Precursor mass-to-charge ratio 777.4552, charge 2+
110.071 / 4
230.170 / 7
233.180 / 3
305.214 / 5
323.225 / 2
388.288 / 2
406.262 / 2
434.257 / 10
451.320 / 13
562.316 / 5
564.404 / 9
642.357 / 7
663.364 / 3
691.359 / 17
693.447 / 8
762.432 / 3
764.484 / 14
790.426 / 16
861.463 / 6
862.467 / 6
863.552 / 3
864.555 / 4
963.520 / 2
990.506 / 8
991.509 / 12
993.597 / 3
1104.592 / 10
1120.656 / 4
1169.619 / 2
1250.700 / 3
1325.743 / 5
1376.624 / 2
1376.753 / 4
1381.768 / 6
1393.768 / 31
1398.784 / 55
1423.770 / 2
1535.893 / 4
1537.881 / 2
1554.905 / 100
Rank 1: [TMTpro]-EQEVAELK[TMTpro] (0.99)
Modified residues: a TMTpro tag on the N-terminus and a TMTpro tag on K8; Monoisotopic mass: 1552.8958 Da; Mass error: +0.1 ppm; Cleavages seen: 7 of 7; Protein match: Myosin-10 (Myh10, Q9JLT0); Organism: Rattus norvegicus; Measured neutral mass: 1552.896 Da
Fragment ions: 305.214 intact tag; 406.262 a1; 434.257 b1; 451.320 y1; 562.316 b2; 564.404 y2; 663.364 a3; 691.359 b3; 693.447 y3; 762.432 a4; 764.484 y4; 790.426 b4; 861.463 b5; 863.552 y5; 990.506 b6; 1120.656 y7

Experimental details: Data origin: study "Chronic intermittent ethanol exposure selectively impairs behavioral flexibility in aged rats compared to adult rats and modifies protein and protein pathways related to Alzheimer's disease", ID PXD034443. The sample derives from Rattus norvegicus. Experimental condition: material: hippocampus; time: young adult (8 weeks old at start); tmt mix: ethanol gavage and water gavage rats; fraction: 14. Proteolytic enzyme: trypsin. Instrument | Q Exactive HF.